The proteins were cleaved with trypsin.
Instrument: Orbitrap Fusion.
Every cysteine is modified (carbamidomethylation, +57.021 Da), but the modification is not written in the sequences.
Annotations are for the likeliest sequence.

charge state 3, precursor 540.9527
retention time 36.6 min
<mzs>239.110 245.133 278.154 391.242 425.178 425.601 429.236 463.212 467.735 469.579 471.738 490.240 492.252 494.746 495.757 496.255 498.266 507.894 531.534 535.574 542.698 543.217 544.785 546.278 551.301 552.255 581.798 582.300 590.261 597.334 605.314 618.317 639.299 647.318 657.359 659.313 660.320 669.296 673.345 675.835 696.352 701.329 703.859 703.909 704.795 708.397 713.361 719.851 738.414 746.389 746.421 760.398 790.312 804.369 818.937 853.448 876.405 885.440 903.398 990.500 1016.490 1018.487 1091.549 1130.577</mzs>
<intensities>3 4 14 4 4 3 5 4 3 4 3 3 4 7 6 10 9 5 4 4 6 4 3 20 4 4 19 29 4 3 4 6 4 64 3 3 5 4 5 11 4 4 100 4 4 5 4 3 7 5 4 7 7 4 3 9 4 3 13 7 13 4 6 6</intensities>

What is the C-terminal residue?
Lysine [K].

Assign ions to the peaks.
278.154 is y2 +MK | 391.242 is y3 +L | 738.414 is y6 +YAL | 853.448 is y7 +D | 990.500 is y8 +H | 495.757 is y8++ | 1091.549 is y9 +T | 546.278 is y9++ | 581.798 is y10++ +A | 647.318 is y11++ +M | 703.859 is y12++ +I | 469.579 is y12+++ | 760.398 is y13++ +I | 245.133 is internal IM | 425.178 is internal ATHD

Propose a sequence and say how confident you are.
TIIMATHDYALLMK (high, 85%); else TILMATHDYALLMK (very low, 15%)